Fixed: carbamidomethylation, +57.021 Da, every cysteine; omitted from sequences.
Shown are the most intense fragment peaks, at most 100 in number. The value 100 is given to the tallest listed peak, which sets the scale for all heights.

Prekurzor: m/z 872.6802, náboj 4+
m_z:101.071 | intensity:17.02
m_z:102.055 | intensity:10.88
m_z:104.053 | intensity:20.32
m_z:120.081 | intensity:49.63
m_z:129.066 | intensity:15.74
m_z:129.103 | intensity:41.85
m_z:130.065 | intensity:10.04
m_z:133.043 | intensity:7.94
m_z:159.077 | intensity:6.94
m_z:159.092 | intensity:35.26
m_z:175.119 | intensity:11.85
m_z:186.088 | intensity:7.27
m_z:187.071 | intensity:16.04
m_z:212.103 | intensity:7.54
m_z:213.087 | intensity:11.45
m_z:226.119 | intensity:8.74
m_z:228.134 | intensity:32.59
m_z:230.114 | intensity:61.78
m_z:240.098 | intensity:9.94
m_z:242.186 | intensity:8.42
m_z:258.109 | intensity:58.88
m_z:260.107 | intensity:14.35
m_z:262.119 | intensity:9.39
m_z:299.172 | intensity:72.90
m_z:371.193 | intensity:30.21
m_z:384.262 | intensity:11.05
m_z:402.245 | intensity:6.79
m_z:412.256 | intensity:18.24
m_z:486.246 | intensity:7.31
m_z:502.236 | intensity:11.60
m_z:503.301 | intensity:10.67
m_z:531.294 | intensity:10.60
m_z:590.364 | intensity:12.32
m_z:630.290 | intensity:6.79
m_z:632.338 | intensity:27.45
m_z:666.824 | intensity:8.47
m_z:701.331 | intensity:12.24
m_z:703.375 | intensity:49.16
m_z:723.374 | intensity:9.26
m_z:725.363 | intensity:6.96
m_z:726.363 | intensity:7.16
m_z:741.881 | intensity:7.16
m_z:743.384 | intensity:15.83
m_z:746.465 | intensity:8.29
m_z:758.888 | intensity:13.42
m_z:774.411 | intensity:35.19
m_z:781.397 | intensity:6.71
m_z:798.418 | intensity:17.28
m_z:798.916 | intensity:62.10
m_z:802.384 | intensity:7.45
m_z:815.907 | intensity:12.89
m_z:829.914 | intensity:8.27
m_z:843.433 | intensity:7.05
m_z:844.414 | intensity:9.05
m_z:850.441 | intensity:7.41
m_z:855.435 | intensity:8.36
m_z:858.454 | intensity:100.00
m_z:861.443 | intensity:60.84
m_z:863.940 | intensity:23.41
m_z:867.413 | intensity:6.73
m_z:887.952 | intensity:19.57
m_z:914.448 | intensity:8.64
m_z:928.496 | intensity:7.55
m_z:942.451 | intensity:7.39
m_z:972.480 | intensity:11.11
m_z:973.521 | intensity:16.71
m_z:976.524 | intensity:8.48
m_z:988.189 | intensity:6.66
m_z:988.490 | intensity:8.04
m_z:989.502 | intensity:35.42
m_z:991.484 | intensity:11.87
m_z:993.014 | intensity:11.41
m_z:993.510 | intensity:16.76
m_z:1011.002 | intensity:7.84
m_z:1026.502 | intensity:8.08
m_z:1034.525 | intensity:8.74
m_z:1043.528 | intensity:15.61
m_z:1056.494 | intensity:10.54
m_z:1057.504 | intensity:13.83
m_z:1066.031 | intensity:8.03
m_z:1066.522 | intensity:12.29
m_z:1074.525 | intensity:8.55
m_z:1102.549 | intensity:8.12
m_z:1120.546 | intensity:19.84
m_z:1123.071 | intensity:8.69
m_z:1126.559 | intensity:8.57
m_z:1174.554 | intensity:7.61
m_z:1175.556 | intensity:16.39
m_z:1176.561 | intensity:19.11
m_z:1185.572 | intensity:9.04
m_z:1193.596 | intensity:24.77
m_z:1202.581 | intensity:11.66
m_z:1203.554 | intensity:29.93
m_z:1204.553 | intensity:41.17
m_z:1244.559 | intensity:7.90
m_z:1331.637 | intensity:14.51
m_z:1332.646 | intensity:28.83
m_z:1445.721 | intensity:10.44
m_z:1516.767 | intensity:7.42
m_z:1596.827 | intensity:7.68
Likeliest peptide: DAALMQATENQALGQTQKGGPASVMQSAATENLR
Certainty: 99%
Other candidates: nothing close
Chemical formula: C142H239N45O53S2
Matched intensity: 39%
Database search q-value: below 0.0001
Matched peaks: 101.071 imm. Q; 102.055 imm. E; 104.053 imm. M; 159.077 a2; 175.119 y1; 187.071 b2; 212.103 internal GGP; 226.119 internal GPA; 230.114 a3; 240.098 b3-H2O; 258.109 b3; 299.172 internal LGQ; 371.193 b4; 402.245 y3; 486.246 y9-H2O²⁺; 502.236 b5; 531.294 y4; 630.290 b6; 632.338 y5; 701.331 b7; 703.375 y6; 774.411 y7; 802.384 b8; 843.433 y8-H2O; 844.414 y8-NH3; 861.443 y8; 914.448 y18-NH3²⁺; 972.480 y9-NH3; 989.502 y9; 1066.031 y21²⁺; 1120.546 y10; 1202.581 y11-NH3; 1244.559 b12

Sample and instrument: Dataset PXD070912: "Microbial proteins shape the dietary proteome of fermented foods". Conditions of this sample: material: tempeh; extract: SDS lysate, S-Trap tryptic peptides. Cleaved with trypsin. Peptides were fragmented with HCD and the spectra were recorded on Orbitrap Exploris 480.